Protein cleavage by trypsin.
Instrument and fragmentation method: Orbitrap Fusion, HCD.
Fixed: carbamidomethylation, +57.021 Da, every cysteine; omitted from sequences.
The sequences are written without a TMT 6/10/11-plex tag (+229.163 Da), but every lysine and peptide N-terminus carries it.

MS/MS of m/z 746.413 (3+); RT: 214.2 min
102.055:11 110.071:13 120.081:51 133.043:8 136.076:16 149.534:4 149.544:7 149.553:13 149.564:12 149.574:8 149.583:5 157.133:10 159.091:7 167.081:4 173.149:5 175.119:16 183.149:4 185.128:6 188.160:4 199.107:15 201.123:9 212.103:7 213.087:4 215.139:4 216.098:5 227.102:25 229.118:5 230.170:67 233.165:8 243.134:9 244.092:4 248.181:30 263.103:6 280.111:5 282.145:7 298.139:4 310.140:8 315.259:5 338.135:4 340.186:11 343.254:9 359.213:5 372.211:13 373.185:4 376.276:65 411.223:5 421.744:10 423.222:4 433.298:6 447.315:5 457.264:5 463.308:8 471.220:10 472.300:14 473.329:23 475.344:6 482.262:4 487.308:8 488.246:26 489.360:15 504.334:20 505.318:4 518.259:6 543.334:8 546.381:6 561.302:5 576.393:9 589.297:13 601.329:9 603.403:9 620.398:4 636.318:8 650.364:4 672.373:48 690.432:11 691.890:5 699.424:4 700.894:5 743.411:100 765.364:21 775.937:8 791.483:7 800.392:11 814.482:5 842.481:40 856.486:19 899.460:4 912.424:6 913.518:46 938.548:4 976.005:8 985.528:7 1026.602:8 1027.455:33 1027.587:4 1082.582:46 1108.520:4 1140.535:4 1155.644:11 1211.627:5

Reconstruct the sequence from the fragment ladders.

At charge 3+, a precursor m/z of 746.413 gives a neutral mass of 2236.217 Da.

Here is the y series, read from the C-terminus and starting from water plus a proton (19.018):
y1 175.119: +156.101 = R
y? 488.246: +313.127 = a gap (residues unknown)
y? 601.329: +113.083 = L/I
y? 856.486: +255.157 = maybe R + V; order not shown
y? 985.528: +129.042 = E
y? 1082.582: +97.054 = P
y? 1211.627: +129.045 = E
Gap from the last y ion to MH+: 1025.60 = a gap (residues unknown)

Start at 1.007 (a proton) and follow the b series from the N-terminus:
b1 359.213: +358.206 = E with the terminal +229.16
b2 472.300: +113.087 = L/I
b3 543.334: +71.034 = A
b4 672.373: +129.039 = E
b5 743.411: +71.038 = A
b6 842.481: +99.070 = V
b7 913.518: +71.037 = A
b8 1026.602: +113.084 = L/I
b9 1155.644: +129.042 = E

Partial sequence: ELAEAVALEPE(255.157 Da)L(313.127 Da)R. L is written for L/I.

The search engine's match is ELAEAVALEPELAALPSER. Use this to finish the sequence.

255.157 = LAA (calculated 255.158)
313.127 = PSE (calculated 313.127)
The whole peptide comes to 2236.215 Da, against 2236.217 measured.

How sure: 98%
Peak identities:
| m/z | ion |
|---|---|
| 175.119 | y1 |
| 488.246 | y4 |
| 601.329 | y5 |
| 856.486 | y8 |
| 985.528 | y9 |
| 1082.582 | y10 |
| 1211.627 | y11 |
| 359.213 | b1 |
| 472.300 | b2 |
| 543.334 | b3 |
| 672.373 | b4 |
| 743.411 | b5 |
| 842.481 | b6 |
| 913.518 | b7 |
| 1026.602 | b8 |
| 1155.644 | b9 |
| 373.185 | y3-H2O |
| 471.220 | y4-NH3 |
| 814.482 | a6 |
| 340.186 | int LEP |
| 411.223 | int ALEP |
| 482.262 | int PELAA |
| 102.055 | imm(E) |
| 230.170 | tag ion |